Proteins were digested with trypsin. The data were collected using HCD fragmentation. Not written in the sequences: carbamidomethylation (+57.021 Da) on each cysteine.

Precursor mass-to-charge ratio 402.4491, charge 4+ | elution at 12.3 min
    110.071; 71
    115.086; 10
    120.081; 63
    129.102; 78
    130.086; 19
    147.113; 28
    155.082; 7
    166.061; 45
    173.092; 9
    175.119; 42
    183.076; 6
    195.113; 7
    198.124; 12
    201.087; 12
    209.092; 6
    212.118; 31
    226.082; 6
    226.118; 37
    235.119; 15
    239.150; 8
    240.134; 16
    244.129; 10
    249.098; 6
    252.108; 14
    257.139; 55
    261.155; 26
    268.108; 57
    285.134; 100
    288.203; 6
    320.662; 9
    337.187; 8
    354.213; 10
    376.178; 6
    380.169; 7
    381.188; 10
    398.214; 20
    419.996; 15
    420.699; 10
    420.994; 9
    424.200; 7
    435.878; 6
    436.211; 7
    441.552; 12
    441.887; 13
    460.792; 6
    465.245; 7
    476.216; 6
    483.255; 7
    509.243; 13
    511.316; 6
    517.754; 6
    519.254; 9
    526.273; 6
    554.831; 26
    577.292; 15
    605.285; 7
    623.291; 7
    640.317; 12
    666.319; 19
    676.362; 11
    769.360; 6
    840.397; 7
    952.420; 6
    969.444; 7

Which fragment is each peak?
immonium H 110.071
immonium F 120.081
y1-H2O 129.102
y1-NH3 130.086
y1 147.113
internal-EA-CO 173.092
internal-EA-H2O 183.076
internal-PQ-CO 198.124
internal-EA 201.087
internal-PQ 226.118
internal-HP 235.119
y2-NH3 244.129
internal-HN 252.108
a2 257.139
y2 261.155
b2 285.134
y5++ 320.662
internal-PQK 354.213
y6-H2O++ 376.178
internal-NQH 380.169
y3-NH3 381.188
y3 398.214
y7++ 420.699
y11+++ 441.552
y11+++ isotope 441.887
y8-H2O++ 476.216
internal-PQKE 483.255
y4-NH3 509.243
y4 526.273
b10++ 605.285
y5-NH3 623.291
y5 640.317
y6 769.360
y7 840.397
y8-NH3 952.420
y8 969.444

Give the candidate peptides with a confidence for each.
FHPQKEAENQHNK (0.99)

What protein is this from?
Beta-1,4-glucuronyltransferase 1 (B4GAT1, O43505), residues 382 to 394.

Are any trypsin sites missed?
1 missed, following K5.

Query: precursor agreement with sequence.
The expected m/z is 402.4485, making the error +1.5 ppm.